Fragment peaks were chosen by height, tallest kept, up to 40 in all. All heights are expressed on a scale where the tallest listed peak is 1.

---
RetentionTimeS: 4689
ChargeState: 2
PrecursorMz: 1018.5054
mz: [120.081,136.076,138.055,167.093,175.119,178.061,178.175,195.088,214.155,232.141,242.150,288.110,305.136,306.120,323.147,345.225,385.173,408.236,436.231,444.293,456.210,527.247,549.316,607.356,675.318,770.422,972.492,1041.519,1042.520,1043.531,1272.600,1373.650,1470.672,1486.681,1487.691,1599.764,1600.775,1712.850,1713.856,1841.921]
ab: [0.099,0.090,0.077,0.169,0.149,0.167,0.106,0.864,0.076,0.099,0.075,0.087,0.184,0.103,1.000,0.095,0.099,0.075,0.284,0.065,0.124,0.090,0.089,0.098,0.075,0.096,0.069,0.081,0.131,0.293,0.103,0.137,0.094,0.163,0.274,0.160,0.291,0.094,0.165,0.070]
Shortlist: {"GHQILNTNDAW[+15.9949]YYVLGR": "probable, 90%"}
Calculated mass: 2034.9912 Da | Matched intensity: 77% | Cleavages seen: 14 of 16 | Observed mass: 2034.996 Da
Fragment assignments: b3 323.147, b2 195.088, y8 1043.531, y13 1600.775, b4 436.231, y12 1487.691, b3-18 305.136, a2 167.093, y14 1713.856, y1 175.119, y11 1373.650, b3-17 306.120, y10 1272.600, y2 232.141, y5 607.356, y6 770.422, y3 345.225, y12-17 1470.672, imm. Y 136.076, b5 549.316, int(QI-28) 214.155, int(QI) 242.150, a4 408.236, y15 1841.921, y7 972.492, y4 444.293

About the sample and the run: Digest: trypsin. Run on Orbitrap Fusion Lumos, fragmented with HCD.